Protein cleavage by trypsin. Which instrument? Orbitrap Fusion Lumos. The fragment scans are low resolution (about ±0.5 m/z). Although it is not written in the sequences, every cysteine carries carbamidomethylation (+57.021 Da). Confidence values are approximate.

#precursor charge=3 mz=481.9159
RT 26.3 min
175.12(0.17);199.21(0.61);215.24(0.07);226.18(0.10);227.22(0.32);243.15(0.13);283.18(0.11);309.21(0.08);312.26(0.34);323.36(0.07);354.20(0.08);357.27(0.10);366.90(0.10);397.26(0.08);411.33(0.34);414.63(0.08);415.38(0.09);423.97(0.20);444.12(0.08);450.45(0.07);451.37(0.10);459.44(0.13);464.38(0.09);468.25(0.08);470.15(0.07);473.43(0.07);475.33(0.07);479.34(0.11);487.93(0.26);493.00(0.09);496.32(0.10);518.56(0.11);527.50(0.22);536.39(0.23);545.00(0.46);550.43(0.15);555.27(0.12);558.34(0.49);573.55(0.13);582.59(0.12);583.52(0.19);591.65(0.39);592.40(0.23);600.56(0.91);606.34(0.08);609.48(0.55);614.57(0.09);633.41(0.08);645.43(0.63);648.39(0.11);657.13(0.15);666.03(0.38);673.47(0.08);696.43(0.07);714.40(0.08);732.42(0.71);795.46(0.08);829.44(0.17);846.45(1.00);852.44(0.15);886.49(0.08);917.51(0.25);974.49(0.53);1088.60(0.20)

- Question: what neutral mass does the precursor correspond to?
  1442.726 Da, calculated as (m/z − 1.00728) × 3.

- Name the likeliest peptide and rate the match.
  LLENGANSSFVHR
Match confidence: 99%

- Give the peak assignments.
  175.12 = y1, 312.26 = y2, 411.33 = y3, 558.34 = y4, 645.43 = y5, 323.36 = y5^2, 732.42 = y6, 366.90 = y6^2, 846.45 = y7, 423.97 = y7^2, 283.18 = y7^3, 917.51 = y8, 459.44 = y8^2, 974.49 = y9, 487.93 = y9^2, 1088.60 = y10, 545.00 = y10^2, 609.48 = y11^2, 666.03 = y12^2, 227.22 = b2, 886.49 = b9, 714.40 = y6-H2O, 829.44 = y7-NH3, 450.45 = y8-H2O^2, 199.21 = a2